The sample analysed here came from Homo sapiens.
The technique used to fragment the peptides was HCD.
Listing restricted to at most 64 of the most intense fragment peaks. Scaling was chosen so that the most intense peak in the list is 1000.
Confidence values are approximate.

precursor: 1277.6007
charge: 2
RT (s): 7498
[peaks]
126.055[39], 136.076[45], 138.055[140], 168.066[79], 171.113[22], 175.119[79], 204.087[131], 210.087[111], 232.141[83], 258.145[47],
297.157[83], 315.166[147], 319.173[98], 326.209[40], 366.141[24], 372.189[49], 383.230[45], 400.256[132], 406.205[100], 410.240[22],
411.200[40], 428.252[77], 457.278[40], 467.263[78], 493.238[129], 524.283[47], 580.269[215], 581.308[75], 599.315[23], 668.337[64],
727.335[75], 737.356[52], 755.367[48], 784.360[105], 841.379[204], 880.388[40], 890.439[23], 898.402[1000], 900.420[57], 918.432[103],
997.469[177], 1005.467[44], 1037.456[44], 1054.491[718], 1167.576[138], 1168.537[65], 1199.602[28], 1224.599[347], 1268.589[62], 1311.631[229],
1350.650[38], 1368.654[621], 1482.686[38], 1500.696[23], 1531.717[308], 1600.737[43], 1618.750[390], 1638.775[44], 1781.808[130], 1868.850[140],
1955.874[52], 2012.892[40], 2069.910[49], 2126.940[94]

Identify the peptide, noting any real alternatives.
SGLGLGGGSSYSYGSGLGVGGGFSSSSGR
Confidence: 99%

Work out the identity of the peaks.
898.402: y10 | 1054.491: y12 | 1368.654: y16 | 1618.750: y18 | 1224.599: y14 | 1531.717: y17 | 1311.631: y15 | 580.269: y6 | 841.379: y9 | 997.469: y11 | 315.166: b4 | 1868.850: y20 | 1167.576: y13 | 400.256: a5 | 1781.808: y19 | 493.238: y5 | 784.360: y8 | 918.432: b11-H2O | 406.205: y4 | 319.173: y3 | 2126.940: y24 | 232.141: y2 | 297.157: b4-H2O | 175.119: y1 | 467.263: b6-H2O | 428.252: b5 | 581.308: b8-H2O | 727.335: y7 | 1168.537: b13-H2O | 668.337: b9-H2O | 1268.589: p-H2O^2 | 1955.874: y21 | 2069.910: y23 | 755.367: b10-H2O | 258.145: b3 | 524.283: b7-H2O | 136.076: immonium Y | 1005.467: b12-H2O | 1638.775: b19-H2O | 1600.737: y18-H2O | 2012.892: y22 | 880.388: y10-H2O | 1350.650: y16-H2O | 1482.686: b17-H2O | 599.315: b8 | 1500.696: b17 | 171.113: GL internal | 410.240: b5-H2O

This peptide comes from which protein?
Keratin, type II cytoskeletal 6A (KRT6A, P02538), residues 505 to 533 (shared; other genes: 1).

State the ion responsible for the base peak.
At m/z 898.402 the ion is y10, which denotes the last 10 residues (GGGFSSSSGR), charge 1+.

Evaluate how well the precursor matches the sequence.
Theory gives m/z 1277.5939; the error is then +5.4 ppm.

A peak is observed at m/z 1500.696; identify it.
m/z 1500.696 is identified as b17, representing the first 17 residues (SGLGLGGGSSYSYGSGL), charge 1+.